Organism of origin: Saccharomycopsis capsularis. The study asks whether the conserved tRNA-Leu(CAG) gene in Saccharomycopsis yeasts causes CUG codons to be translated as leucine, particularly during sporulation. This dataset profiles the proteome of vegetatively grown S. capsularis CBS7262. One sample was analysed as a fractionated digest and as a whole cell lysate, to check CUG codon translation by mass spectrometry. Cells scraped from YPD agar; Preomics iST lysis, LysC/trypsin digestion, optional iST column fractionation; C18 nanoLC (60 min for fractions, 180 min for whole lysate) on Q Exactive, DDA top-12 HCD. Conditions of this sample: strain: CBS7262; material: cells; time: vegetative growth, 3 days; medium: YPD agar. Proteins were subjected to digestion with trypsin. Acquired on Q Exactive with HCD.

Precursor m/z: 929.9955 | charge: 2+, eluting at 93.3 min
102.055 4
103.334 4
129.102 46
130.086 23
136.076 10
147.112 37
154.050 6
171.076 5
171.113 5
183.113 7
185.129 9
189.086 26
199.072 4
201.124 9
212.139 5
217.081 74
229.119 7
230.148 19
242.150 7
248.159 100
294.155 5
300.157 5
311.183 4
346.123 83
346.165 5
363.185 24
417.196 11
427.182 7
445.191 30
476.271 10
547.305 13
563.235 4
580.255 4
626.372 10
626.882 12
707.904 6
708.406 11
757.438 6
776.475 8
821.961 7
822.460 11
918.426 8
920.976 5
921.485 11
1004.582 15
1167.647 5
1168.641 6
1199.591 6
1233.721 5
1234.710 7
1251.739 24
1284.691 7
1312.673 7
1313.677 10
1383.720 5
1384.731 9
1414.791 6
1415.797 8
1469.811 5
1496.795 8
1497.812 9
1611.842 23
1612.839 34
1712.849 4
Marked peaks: 147.112 = y1 | 248.159 = y2 | 363.185 = y3 | 476.271 = y4 | 547.305 = y5 | 1251.739 = y12 | 626.372 = y12++ | 1414.791 = y13 | 707.904 = y13++ | 757.438 = y14++ | 821.961 = y15++ | 217.081 = b2 | 346.123 = b3 | 445.191 = b4 | 918.426 = b8 | 1199.591 = b11 | 1312.673 = b12 | 1383.720 = b13 | 1496.795 = b14 | 1611.842 = b15 | 129.102 = y1-H2O | 130.086 = y1-NH3 | 230.148 = y2-H2O | 1233.721 = y12-H2O | 1234.710 = y12-NH3 | 199.072 = b2-H2O | 427.182 = b4-H2O | 189.086 = a2 | 417.196 = a4 | 1284.691 = a12 | 921.485 = prec-NH3++ | 185.129 = internal-LA | 201.124 = internal-EV-CO | 229.119 = internal-EV | 300.157 = internal-ALD | 311.183 = internal-PGR | 102.055 = immonium E | 136.076 = immonium Y | 822.460 = y15++ isotope | 1313.677 = b12 isotope | 1384.731 = b13 isotope | 1415.797 = y13 isotope | 1612.839 = b15 isotope
Peptide call: SEEVYPGRPLAIALDTK - 0.99
Modified residues: none
Elemental formula: C83H135N21O27
Precursor mass error: -3.9 ppm
Share of listed intensity explained: 85%
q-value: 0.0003
Neutral mass: 1857.976 Da
Order taken from the database: S1-E2, P6-R8, P9-A11